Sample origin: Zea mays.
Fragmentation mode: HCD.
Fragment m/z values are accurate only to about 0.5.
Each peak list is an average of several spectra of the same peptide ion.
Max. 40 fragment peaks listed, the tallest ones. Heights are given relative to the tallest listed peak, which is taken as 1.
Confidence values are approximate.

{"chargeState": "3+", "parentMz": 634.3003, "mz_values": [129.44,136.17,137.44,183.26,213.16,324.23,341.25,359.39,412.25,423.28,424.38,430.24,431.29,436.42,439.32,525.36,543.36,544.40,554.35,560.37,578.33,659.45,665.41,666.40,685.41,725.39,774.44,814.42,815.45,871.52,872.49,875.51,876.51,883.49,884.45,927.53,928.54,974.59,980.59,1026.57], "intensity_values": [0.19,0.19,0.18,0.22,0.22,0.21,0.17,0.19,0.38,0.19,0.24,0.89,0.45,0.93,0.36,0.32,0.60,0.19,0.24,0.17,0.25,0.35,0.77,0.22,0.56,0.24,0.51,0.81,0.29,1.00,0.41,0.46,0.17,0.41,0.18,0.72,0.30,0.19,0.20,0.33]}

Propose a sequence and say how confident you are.
EYHLPAGDFPDVEHFK
How sure: 0.99

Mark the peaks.
m/z 136.17: Y immonium
m/z 412.25: b3-H2O
m/z 430.24: b3
m/z 431.29: y3
m/z 436.42: y7²⁺
m/z 525.36: b4-H2O
m/z 543.36: b4
m/z 544.40: b4 isotope
m/z 560.37: y4
m/z 659.45: y5
m/z 774.44: y6
m/z 871.52: y7
m/z 872.49: y7 isotope
m/z 883.49: b8
m/z 884.45: b8 isotope

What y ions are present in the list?
y3, y4, y5, y6 and y7.